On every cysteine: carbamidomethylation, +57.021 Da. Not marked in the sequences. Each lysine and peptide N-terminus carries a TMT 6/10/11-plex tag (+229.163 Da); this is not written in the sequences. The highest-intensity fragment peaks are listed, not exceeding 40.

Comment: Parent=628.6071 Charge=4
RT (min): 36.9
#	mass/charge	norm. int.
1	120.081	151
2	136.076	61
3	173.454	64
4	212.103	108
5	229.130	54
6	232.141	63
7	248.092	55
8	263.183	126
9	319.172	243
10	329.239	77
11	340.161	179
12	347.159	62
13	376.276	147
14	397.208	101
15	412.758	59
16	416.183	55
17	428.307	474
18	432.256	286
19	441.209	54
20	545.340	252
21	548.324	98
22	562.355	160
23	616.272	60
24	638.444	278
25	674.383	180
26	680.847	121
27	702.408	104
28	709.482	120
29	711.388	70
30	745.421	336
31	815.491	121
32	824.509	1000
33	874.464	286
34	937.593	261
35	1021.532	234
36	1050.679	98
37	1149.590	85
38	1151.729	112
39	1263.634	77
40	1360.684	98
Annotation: 232.141 is y2, 319.172 is y3, 432.256 is y4, 545.340 is y5, 674.383 is y6, 745.421 is y7, 874.464 is y8, 1021.532 is y9, 1149.590 is y10, 1263.634 is y11, 1360.684 is y12, 680.847 is y12++, 329.239 is b1, 428.307 is b2, 638.444 is b4, 709.482 is b5, 824.509 is b6, 937.593 is b7, 1050.679 is b8, 1151.729 is b9, 212.103 is internal PN, 340.161 is internal PNQ, 397.208 is internal PLAD, 441.209 is internal TPNQ, 616.272 is internal PNQFE, 120.081 is imm F
Matches: {"VVPLADIITPNQFEAELLSGR": "confident"}
Chemical formula: C111[13C]4H188N27[15N]O34
Calculated monoisotopic mass: 2510.3947 Da
Precursor mass error: +1.8 ppm
Share of listed intensity explained: 81%
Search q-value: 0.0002
Protein's organism: Homo sapiens
Residues the ladder does not order: P3-L4, G20-R21

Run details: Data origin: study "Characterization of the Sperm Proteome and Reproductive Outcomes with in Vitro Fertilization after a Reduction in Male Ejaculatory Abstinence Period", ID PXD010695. Material from Homo sapiens was analysed. The peptides result from digestion with trypsin. The spectra come from Orbitrap Fusion, and fragmentation was by HCD.